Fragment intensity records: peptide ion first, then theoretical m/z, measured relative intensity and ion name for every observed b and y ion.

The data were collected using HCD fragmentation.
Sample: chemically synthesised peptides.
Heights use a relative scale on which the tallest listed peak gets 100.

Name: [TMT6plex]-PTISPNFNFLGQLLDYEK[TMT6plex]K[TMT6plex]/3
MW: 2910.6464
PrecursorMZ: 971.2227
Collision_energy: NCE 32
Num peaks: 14
376.276 40 y1
513.323 100 y4++
541.355 40 b3
628.387 80 b4
776.461 40 y9++
833.003 20 y10++
839.482 20 b6
862.576 20 y3
1025.640 20 y4
1100.594 40 b8
1140.667 20 y5
1142.641 40 y15++
1186.157 20 y16++
1253.751 20 y6

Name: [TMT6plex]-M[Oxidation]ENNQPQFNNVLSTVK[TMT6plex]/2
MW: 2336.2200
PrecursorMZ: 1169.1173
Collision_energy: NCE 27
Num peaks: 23
376.276 83 y1
377.206 11 b1
475.344 24 y2
506.248 18 b2
576.392 25 y3
620.291 12 b3
663.424 57 y4
734.334 20 b4
738.425 4 y11++
776.508 37 y5
862.393 100 b5
875.576 12 y6
989.619 13 y7
1087.504 9 b7
1103.662 19 y8
1234.572 9 b8
1250.731 9 y9
1348.615 3 b9
1475.842 55 y11
1561.727 5 b11
1603.901 4 y12
1674.811 5 b12
1831.986 4 y14

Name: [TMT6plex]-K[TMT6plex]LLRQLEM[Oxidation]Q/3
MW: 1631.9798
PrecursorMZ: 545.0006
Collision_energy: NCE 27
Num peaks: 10
147.076 85 y1
294.112 43 y2
294.218 30 b1++
350.760 22 b2++
407.302 11 b3++
485.352 16 b4++
549.382 10 b5++
605.924 24 b6++
670.445 100 b7++
743.963 59 b8++

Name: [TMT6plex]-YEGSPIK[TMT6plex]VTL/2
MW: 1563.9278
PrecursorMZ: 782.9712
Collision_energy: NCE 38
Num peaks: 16
233.150 2 y2
393.234 36 b1
522.276 37 b2
579.298 17 b3
617.366 100 b7++
666.330 41 b4
666.900 54 b8++
689.476 23 y4
717.424 27 b9++
763.382 3 b5
802.560 2 y5
876.466 18 b6
899.613 26 y6
986.645 4 y7
1043.666 14 y8
1172.709 11 y9

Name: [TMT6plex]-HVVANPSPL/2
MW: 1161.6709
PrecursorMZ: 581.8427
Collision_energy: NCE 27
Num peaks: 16
229.155 100 y2
316.187 1 y3
318.705 2 b4++
367.229 2 b1
375.727 23 b5++
413.239 9 y4
424.253 12 b6++
466.298 5 b2
467.769 15 b7++
516.295 2 b8++
527.282 1 y5
565.366 7 b3
636.403 9 b4
750.446 36 b5
847.499 1 b6
934.531 51 b7

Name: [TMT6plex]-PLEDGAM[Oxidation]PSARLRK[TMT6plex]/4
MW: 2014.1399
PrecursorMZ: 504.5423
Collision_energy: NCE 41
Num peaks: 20
291.538 3 y5+++
323.234 2 y3++
327.223 4 b1
352.900 25 y7+++
376.276 51 y1
401.911 3 y8+++
425.590 2 y9+++
436.803 5 y5++
440.307 47 b2
444.597 4 y10+++
480.319 13 y6++
525.954 6 y12+++
528.846 100 y7++
569.350 30 b3
602.363 5 y8++
666.393 2 y10++
684.377 36 b4
741.398 57 b5
742.392 19 b12++
812.435 36 b6

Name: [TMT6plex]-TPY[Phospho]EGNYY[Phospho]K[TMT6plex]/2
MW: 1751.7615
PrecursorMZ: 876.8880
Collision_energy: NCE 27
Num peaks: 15
331.218 100 b1
376.276 10 y1
619.305 5 y2
671.300 4 b3
711.783 17 y8++
782.369 8 y3
800.343 8 b4
857.364 2 b5
896.412 3 y4
953.433 12 y5
971.407 2 b6
1082.476 2 y6
1134.471 2 b7
1377.500 2 b8
1422.558 32 y8

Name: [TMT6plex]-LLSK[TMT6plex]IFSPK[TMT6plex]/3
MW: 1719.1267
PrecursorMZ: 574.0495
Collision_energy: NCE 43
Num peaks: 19
237.168 4 y2++
343.254 65 b1
376.276 34 y1
450.818 38 b4++
456.338 34 b2
473.328 100 y2
507.360 21 b5++
543.370 13 b3
560.361 36 y3
580.894 23 b6++
589.389 11 y6++
624.410 17 b7++
632.905 32 y7++
689.447 25 y8++
707.429 35 y4
820.513 14 y5
900.628 4 b4
1013.712 3 b5
1247.813 2 b7

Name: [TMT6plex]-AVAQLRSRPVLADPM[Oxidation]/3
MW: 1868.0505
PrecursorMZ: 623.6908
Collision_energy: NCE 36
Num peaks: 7
166.053 29 y1
263.106 100 y2
400.276 14 b2
471.313 14 b3
556.349 14 b8++
599.371 14 b4
803.983 57 b13++

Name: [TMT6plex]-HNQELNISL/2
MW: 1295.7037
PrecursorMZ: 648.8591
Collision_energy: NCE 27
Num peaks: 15
132.102 1 y1
219.134 7 y2
332.218 3 y3
367.229 2 b1
369.690 11 b4++
426.232 18 b5++
481.272 1 b2
483.254 100 b6++
539.796 34 b7++
583.312 13 b8++
609.331 3 b3
738.373 5 b4
851.457 10 b5
965.500 13 b6
1078.584 4 b7

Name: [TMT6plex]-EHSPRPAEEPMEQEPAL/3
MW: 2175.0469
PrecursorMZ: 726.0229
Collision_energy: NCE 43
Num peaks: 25
132.102 13 y1
203.139 35 y2
248.639 2 b2++
292.156 3 b3++
300.192 100 y3
359.213 49 b1
418.732 10 b5++
496.272 24 b2
502.777 6 b7++
567.299 41 b8++
583.304 26 b3
631.820 95 b9++
680.357 50 b4
745.867 37 b11++
797.383 14 y14++
810.388 47 b12++
836.458 6 b5
874.417 20 b13++
909.428 1 y16++
938.938 6 b14++
1133.590 4 b8
1262.633 9 b9
1490.726 2 b11
1593.758 3 y14
1619.769 2 b12

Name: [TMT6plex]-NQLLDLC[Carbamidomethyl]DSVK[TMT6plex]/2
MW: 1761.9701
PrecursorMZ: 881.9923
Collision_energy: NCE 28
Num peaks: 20
344.213 26 b1
376.276 57 y1
472.272 33 b2
475.344 10 y2
562.376 100 y3
585.356 37 b3
677.403 12 y4
698.440 33 b4
813.467 76 b5
837.434 20 y5
926.551 16 b6
950.518 48 y6
1065.545 20 y7
1086.582 4 b7
1178.629 15 y8
1201.608 31 b8
1288.641 4 b9
1291.713 7 y9
1387.709 5 b10
1419.771 3 y10

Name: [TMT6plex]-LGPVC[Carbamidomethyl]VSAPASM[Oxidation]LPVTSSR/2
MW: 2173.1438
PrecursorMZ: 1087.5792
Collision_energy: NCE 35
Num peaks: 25
175.119 26 y1
262.151 9 y2
343.254 100 b1
349.183 26 y3
400.276 74 b2
450.231 17 y4
497.328 9 b3
549.299 4 y5
596.397 48 b4
646.352 61 y6
756.428 61 b5
759.436 22 y7
855.496 43 b6
942.528 61 b7
1013.565 91 b8
1161.593 22 y11
1181.655 13 b10
1232.630 4 y12
1268.687 17 b11
1319.662 13 y13
1415.722 4 b12
1418.731 4 y14
1528.807 4 b13
1578.761 9 y15
1831.904 9 y18

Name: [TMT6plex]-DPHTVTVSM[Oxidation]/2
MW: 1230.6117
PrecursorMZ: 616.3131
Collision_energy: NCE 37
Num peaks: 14
166.053 23 y1
253.085 36 y2
340.682 41 b4++
345.197 100 b1
352.154 1 y3
390.216 10 b5++
440.740 12 b6++
442.250 6 b2
490.274 2 b7++
579.309 26 b3
680.357 13 b4
779.425 10 b5
880.473 8 b6
979.541 2 b7